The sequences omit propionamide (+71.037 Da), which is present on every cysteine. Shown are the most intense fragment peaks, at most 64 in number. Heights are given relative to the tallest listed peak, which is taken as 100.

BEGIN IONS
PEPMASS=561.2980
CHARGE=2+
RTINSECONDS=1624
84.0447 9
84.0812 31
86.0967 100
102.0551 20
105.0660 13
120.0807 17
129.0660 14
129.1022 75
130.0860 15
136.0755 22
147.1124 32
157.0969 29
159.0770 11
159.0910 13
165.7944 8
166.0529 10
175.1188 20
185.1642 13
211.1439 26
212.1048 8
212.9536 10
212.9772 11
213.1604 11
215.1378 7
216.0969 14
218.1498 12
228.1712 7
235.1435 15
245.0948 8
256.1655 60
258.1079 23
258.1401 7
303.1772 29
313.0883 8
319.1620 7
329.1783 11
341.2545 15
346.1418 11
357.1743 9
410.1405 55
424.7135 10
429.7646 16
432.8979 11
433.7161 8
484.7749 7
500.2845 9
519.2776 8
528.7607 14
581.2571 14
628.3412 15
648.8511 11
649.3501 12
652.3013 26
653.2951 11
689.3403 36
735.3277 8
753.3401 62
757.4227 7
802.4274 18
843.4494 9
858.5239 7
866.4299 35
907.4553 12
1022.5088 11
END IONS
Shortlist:
  VGVLTASM[Oxidation]EAK (prob. 0.99)
Modifications: oxidation on M8 | Chemical formula: C47H84N12O17S | Calculated mass: 1120.5798 Da | Error: +1.5 ppm | Share of listed intensity explained: 56% | Cleavages seen: 8 of 10 | Source protein: LIM domain and actin binding 1 (LIMA1, A0A3Q1MSV9) | Residues: 553-563 | Precursor neutral mass: 1120.581 Da
Annotated peaks: 147.1124 (y1 +K); 218.1498 (y2 +A); 581.2571 (y5 +SM[Oxidation]E); 652.3013 (y6 +A); 753.3401 (y7 +T); 866.4299 (y8 +L); 433.7161 (y8 2+); 1022.5088 (y10 +GV); 157.0969 (b2 +VG); 256.1655 (b3 +V); 130.0860 (y1-NH3); 329.1783 (y3-H2O); 689.3403 (y7-CH4SO); 735.3277 (y7-H2O); 802.4274 (y8-CH4SO); 424.7135 (y8-H2O 2+); 129.1022 (a2); 228.1712 (a3); 159.0770 (internal AS); 185.1642 (internal VL-CO); 213.1604 (internal VL); 215.1378 (internal LT); 84.0447 (imm(E-H2O)); 84.0812 (imm(K-NH3)); 86.0967 (imm(L/I)); 102.0551 (imm(E))

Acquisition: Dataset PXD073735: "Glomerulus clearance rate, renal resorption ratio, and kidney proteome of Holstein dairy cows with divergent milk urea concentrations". The sample material stems from Bos taurus. Experimental condition: strain: German Holstein; material: kidney cortex and medulla; medium: total mixed ration, 15% crude protein. The digestion used trypsin. Instrument of acquisition: Q Exactive HF.